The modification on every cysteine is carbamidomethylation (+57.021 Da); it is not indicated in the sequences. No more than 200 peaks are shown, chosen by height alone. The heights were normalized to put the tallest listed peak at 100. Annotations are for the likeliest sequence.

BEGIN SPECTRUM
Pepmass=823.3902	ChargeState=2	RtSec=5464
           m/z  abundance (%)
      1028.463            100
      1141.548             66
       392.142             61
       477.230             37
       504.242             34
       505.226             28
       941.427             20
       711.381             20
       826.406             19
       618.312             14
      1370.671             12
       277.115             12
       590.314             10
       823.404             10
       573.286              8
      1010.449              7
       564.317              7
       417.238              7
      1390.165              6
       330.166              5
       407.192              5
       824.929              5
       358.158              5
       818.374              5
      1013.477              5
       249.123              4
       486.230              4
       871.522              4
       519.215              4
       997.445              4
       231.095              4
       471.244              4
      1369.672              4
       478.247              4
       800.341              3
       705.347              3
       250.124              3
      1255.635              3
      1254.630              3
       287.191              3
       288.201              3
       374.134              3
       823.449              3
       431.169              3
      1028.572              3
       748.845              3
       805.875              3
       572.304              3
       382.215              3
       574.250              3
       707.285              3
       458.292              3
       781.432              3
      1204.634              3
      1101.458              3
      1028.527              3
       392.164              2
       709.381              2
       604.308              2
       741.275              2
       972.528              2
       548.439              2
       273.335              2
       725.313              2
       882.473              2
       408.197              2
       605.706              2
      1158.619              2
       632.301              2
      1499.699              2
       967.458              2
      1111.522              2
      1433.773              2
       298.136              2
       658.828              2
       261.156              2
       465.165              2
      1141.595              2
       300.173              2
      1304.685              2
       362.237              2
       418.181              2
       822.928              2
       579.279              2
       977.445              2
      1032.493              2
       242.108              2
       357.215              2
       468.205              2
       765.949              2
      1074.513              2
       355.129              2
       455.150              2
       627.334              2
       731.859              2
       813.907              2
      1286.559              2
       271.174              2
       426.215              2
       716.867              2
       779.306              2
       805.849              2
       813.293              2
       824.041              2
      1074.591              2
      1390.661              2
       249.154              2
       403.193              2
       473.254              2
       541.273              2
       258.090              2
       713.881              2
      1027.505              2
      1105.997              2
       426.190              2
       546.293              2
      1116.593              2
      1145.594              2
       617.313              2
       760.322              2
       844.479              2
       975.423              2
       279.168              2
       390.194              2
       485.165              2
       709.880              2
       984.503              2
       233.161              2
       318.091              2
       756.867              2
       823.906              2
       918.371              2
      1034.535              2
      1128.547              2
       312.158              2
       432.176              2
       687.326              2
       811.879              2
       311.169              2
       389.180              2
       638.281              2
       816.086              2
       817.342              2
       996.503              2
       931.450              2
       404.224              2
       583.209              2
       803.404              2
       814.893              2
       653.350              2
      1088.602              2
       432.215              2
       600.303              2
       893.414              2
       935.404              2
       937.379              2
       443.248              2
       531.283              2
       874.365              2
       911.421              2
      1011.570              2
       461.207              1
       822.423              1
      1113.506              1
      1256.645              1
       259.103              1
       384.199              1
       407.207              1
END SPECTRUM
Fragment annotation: 249.123 a2, 259.103 b2-18, 271.174 y2-17, 277.115 b2, 288.201 y2, 318.091 SDD internal, 358.158 EDI internal, 374.134 b3-18, 392.142 b3, 417.238 y3, 471.244 EDII internal, 477.230 a4, 505.226 b4, 546.293 y4-18, 564.317 y4, 590.314 a5, 600.303 b5-18, 618.312 b5, 687.326 b6-18, 705.347 b6, 711.381 y5, 826.406 y6, 935.404 b8, 941.427 y7, 1010.449 y8-18, 1028.463 y8, 1141.548 y9, 1254.630 y10, 1255.635 y10 iso1, 1256.645 y10 iso2, 1369.672 y11
ID: FEDIISDDFFEIR (0.99)
Chemical formula: C76H108N16O25
Error: -0.8 ppm
Matched intensity: 56%
Cleavages seen: 10 of 12
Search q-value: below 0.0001
Protein: trypsin (habp2, A0A8D0D7H9)
Location: 68-80
Precursor neutral mass: 1644.766 Da
Stretches of unproven order: F1-E2, I12-R13

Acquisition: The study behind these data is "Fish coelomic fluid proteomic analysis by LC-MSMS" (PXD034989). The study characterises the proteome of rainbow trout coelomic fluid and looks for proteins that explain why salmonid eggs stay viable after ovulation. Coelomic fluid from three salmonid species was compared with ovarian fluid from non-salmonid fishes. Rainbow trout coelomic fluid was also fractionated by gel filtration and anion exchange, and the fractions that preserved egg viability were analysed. Whole fluids stacked on NuPAGE gel and in-gel trypsin digested; HPLC fractions digested in solution. nanoLC on Aurora C18 column with 120 min (fluids) or 40 min (fractions) gradient, timsTOF Pro PASEF DDA. Proteins were digested with trypsin. The peptides were measured on timsTOF Pro.